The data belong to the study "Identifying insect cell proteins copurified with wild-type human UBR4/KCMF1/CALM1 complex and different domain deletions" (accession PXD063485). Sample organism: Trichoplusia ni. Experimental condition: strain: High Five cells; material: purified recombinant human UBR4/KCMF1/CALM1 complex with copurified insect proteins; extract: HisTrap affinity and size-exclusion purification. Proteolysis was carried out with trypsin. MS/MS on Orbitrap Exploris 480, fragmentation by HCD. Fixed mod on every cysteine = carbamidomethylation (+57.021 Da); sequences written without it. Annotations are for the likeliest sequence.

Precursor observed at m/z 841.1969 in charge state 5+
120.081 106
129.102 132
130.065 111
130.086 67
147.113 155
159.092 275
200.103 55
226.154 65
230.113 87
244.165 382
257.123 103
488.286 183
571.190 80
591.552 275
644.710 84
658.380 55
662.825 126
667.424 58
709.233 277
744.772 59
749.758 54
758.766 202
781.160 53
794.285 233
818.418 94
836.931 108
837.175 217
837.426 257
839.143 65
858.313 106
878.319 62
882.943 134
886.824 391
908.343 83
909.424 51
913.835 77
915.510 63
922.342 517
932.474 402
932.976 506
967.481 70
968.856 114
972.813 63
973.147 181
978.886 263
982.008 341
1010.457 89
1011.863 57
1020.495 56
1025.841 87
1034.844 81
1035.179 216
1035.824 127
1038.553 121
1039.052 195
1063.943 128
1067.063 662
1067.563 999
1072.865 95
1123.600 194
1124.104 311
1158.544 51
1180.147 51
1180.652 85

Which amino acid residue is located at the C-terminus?
Lysine, K.

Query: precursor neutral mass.
4200.948 Da, the result of (m/z minus 1.00728) times 5.

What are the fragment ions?
120.08	imm(F)
129.10	y1-H2O
130.09	y1-NH3
147.11	y1
200.10	int AQ
226.15	y2-H2O
244.17	y2
257.12	int AQG
488.29	y4
571.19	b9^2
591.55	b15^3
644.71	b10^2
709.23	b11^2
749.76	b12-H2O^2
758.77	b12^2
794.29	b13^2
818.42	y13^2
858.31	b14^2
882.94	y14^2
886.82	b15^2
909.42	y7
913.84	b16-NH3^2
922.34	b16^2
932.47	y15^2
932.98	y15^2 isotope
978.89	b17^2
982.01	y16^2
1038.55	y17^2
1039.05	y17^2 isotope
1063.94	b19^2
1067.06	y18^2
1067.56	y18^2 isotope
1123.60	y19^2
1124.10	y19^2 isotope
1180.15	y20^2
1180.65	y20^2 isotope

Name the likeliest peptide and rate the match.
HCHEESCSNM[Oxidation]EVAQGALLGLVVENRLEITNCFPFPK [confident, 99%]

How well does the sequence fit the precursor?
The theoretical value, m/z 841.1971, yields a relative error of -0.2 ppm.